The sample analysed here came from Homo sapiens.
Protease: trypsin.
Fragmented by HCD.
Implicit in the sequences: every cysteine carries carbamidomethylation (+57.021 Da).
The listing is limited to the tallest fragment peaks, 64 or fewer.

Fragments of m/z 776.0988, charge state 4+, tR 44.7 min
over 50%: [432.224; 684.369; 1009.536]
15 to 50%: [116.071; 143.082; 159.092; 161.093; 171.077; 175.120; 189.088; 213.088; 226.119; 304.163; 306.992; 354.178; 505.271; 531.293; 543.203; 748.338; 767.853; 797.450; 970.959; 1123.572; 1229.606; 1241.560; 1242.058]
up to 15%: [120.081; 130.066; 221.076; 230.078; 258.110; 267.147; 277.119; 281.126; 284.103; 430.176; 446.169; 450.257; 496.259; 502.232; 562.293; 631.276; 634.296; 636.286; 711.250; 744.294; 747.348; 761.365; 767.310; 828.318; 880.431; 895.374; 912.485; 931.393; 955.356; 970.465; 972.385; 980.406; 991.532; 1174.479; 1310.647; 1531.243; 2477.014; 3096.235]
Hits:
1) STSGPGMPM(ox)NWPQFEEWNPDLPHTTTK	low, 45%
2) STSGPGM(ox)PMNWPQFEEWNPDLPHTTTK	low, 45%
Organism: Homo sapiens
Observed mass: 3100.366 Da
Assignments, taking the likeliest candidate: 116.07: y2-NH3²⁺, 120.08: immonium F, 159.09: immonium W, 161.09: a2, 171.08: b2-H2O, 189.09: b2, 213.09: int(PD), 226.12: int(PQ), 258.11: b3-H2O, 277.12: int(FE), 430.18: int(EWN), 450.26: y4, 502.23: int(PQFE), 505.27: y9²⁺, 562.29: y10²⁺, 631.28: int(PQFEE), 684.37: y6, 747.35: y18³⁺, 797.45: y7, 912.49: y8, 970.47: y16²⁺, 970.96: y16²⁺ M+1, 991.53: y9-H2O, 1009.54: y9, 1123.57: y10